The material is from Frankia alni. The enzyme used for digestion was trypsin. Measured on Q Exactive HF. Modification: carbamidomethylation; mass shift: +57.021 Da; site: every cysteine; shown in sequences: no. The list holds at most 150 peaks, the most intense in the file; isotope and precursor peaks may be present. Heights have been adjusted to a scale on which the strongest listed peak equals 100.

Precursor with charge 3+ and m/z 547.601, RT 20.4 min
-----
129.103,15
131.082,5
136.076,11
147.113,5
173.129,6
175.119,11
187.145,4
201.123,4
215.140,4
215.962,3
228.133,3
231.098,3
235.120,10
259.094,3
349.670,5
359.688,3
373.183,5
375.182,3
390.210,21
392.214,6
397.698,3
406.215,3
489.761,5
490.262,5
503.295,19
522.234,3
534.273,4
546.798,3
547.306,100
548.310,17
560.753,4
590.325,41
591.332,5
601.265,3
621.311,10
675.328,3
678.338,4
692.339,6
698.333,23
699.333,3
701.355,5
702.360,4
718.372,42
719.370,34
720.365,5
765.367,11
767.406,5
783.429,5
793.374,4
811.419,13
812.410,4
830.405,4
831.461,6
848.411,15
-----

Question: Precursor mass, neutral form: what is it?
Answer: Multiplying (m/z − 1.00728) by 3 gives a neutral mass of 1639.781 Da.

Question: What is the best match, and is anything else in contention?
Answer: GTPHEVATEESLNTR (confidence 0.99)

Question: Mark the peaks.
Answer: 175.119 [y1], 390.210 [y3], 503.295 [y4], 590.325 [y5], 848.411 [y7], 522.234 [b5], 692.339 [b7], 373.183 [y3-NH3], 701.355 [y6-H2O], 830.405 [y7-H2O], 375.182 [b4-H2O], 560.753 [b11-H2O^2+], 131.082 [a2], 228.133 [a3], 173.129 [internal-SL-CO], 201.123 [internal-SL], 231.098 [internal-TE], 235.120 [internal-PH], 259.094 [internal-EE], 591.332 [y5 iso1], 702.360 [y6-H2O iso1]